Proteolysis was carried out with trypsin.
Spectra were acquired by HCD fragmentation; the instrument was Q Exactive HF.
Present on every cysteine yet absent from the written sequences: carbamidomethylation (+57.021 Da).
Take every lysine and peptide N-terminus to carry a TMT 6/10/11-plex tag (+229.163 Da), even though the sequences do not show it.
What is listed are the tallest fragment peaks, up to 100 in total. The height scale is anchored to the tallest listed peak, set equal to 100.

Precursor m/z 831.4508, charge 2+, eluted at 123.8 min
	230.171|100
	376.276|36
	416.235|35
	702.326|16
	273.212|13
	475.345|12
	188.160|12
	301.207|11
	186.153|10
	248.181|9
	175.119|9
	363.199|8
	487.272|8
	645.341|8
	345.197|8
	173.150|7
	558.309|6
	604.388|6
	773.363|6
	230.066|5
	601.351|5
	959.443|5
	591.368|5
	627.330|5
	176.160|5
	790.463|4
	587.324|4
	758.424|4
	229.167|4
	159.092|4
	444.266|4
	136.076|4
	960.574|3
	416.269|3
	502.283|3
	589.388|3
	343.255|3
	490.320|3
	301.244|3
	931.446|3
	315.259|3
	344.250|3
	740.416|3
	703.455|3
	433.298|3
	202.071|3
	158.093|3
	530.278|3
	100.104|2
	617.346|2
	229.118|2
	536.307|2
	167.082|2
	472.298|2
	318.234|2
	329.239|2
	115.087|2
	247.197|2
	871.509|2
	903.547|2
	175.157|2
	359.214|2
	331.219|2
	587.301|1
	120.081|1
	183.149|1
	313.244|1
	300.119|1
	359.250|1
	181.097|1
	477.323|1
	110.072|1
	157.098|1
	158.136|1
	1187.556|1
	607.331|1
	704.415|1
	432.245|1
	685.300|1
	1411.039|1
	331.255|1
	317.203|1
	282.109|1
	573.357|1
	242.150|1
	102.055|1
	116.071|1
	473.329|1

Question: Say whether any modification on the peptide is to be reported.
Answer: No, none.

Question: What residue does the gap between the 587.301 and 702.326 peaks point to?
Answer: Peak-to-peak difference 115.025; matches aspartate (D), residue mass 115.027.

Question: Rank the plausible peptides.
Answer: ADNGDAWVEVK (secure)

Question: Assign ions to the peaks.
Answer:
102.06	immonium E
159.09	immonium W
230.17	tag ion
273.21	a1
301.21	b1
359.25	y1-NH3
376.28	y1
416.24	b2
475.35	y2
502.28	a3
530.28	b3
587.30	b4
604.39	y3
685.30	b5-NH3
702.33	b5
703.46	y4
773.36	b6
931.45	a7
959.44	b7
960.57	y6
1187.56	b9